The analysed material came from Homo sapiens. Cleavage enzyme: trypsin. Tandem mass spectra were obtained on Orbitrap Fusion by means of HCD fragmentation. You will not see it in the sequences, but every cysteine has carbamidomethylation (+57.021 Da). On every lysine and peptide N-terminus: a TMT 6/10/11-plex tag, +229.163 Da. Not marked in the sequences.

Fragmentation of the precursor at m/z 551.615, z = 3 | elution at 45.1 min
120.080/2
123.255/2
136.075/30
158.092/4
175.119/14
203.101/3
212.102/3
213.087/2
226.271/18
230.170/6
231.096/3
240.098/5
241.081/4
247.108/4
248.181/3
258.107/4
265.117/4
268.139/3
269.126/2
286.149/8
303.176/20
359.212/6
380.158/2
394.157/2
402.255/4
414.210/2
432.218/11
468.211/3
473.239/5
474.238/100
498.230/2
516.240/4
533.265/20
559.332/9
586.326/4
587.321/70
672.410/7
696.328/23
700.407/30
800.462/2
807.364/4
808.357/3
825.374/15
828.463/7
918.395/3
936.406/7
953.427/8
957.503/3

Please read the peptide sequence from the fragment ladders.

The precursor appears at m/z 551.615 with charge 3+; its neutral mass is 1651.823 Da.

y ions: C-terminus first, starting mass water plus a proton (19.018):
y1 175.119: +156.101 = R
y2 303.176: +128.057 = Q
y3 432.218: +129.042 = E
y4 533.265: +101.047 = T
y5 696.328: +163.063 = Y
y6 825.374: +129.046 = E
y7 953.427: +128.053 = Q
End of the y ladder to MH+: 699.40 = residues not identified by this step

b series, N-terminal end first, starting from the mass of a proton (1.007):
b1 359.212: +358.205 = E with the terminal +229.16
b2 474.238: +115.026 = D
b3 587.321: +113.083 = L/I
b4 700.407: +113.086 = L/I
b5 828.463: +128.056 = Q
b6 957.503: +129.040 = E

The matching peptide is EDLLQEYTEQR; 1651.826 Da is its calculated mass. These steps cannot tell L from I.

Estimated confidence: 99%
Annotated peaks: 136.08 is imm(Y), 158.09 is y1-NH3, 175.12 is y1, 203.10 is internal TE-CO, 213.09 is internal TE-H2O, 230.17 is whole tag, 231.10 is internal TE, 240.10 is internal QE-H2O, 247.11 is internal YT-H2O, 258.11 is internal QE, 265.12 is internal YT, 286.15 is y2-NH3, 303.18 is y2, 359.21 is b1, 394.16 is internal EYT, 414.21 is y3-H2O, 432.22 is y3, 468.21 is y7-H2O^2, 474.24 is b2, 516.24 is y4-NH3, 533.27 is y4, 559.33 is a3, 587.32 is b3, 672.41 is a4, 696.33 is y5, 700.41 is b4, 807.36 is y6-H2O, 825.37 is y6, 828.46 is b5, 936.41 is y7-NH3, 953.43 is y7, 957.50 is b6